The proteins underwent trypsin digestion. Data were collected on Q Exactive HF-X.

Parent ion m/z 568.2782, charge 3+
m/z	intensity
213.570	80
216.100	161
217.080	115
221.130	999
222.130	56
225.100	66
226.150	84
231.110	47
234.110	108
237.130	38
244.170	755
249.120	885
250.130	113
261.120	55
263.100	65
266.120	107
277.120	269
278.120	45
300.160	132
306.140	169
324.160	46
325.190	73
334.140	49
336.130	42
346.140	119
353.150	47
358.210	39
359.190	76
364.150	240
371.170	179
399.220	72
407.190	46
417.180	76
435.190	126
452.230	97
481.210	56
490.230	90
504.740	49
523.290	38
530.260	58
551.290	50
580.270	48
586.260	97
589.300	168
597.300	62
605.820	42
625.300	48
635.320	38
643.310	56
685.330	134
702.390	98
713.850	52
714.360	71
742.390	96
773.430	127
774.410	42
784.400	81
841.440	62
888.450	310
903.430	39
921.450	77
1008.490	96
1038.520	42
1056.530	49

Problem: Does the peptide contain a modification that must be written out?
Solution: No, none.

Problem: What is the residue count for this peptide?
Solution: Its length is 15 residues.

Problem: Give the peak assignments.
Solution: 234.110 -> y2; 371.170 -> y3; 586.260 -> y5; 685.330 -> y6; 784.400 -> y7; 921.450 -> y8; 1008.490 -> y9; 277.120 -> b2; 364.150 -> b3; 435.190 -> b4; 216.100 -> y2-H2O; 217.080 -> y2-NH3; 452.230 -> y8-H2O(2+); 346.140 -> b3-H2O; 417.180 -> b4-H2O

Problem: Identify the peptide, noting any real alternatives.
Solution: FESAFLSHVVSQHQS, 99%

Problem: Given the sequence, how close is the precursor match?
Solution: The expected m/z is 568.2776, making the error +1.0 ppm.

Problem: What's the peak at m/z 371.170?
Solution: The peak at m/z 371.170 comes from y3, that is, the last 3 residues (HQS), charge 1+.

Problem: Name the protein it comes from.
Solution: ATP synthase F(1) complex subunit alpha, mitochondrial (Atp5f1a, P15999), residues 507 to 521 (not unique: other genes encoding it, 1).

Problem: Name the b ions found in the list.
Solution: b2, b3 and b4.